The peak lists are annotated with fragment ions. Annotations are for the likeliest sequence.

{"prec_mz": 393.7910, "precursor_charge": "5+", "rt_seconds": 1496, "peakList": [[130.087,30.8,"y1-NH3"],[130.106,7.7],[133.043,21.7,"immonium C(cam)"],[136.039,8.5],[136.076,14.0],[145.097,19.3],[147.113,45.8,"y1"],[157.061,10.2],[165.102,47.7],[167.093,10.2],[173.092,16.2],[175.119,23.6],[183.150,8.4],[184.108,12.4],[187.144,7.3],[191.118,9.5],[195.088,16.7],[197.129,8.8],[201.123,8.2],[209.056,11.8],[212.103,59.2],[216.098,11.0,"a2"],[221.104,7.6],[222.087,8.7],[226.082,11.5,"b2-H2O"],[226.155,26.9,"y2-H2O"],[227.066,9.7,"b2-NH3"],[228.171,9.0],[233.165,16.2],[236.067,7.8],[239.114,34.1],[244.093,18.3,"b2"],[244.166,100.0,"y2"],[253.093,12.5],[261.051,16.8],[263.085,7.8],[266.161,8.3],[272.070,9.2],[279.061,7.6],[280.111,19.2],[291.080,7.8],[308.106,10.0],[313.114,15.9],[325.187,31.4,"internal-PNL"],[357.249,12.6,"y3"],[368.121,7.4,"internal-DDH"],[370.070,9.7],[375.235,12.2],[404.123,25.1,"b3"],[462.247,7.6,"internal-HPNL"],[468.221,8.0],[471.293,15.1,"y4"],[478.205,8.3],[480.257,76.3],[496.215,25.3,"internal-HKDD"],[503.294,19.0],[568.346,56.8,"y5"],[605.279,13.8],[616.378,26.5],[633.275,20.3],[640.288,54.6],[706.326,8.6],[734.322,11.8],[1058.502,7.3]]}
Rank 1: NEC(+57.02)FLTHKDDHPNLPK 90%
Modifications: carbamidomethylation on C3; Elemental formula: C85H129N25O27S; Error: -1.2 ppm; Share of listed intensity explained: 37%; Backbone bonds with an ion: 7 of 15; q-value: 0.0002

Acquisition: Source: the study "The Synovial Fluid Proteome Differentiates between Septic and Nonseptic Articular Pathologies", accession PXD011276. In terms of species, the sample is from Equus caballus. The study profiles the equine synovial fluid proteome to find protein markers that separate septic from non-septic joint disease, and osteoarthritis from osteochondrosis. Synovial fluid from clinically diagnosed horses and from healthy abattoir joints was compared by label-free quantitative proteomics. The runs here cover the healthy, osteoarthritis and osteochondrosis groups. Experimental condition: material: synovial fluid; health: osteochondrosis; extract: ProteoMiner low-abundance protein enrichment, on-bead tryptic digest. Enzyme: trypsin. MS used: Q Exactive.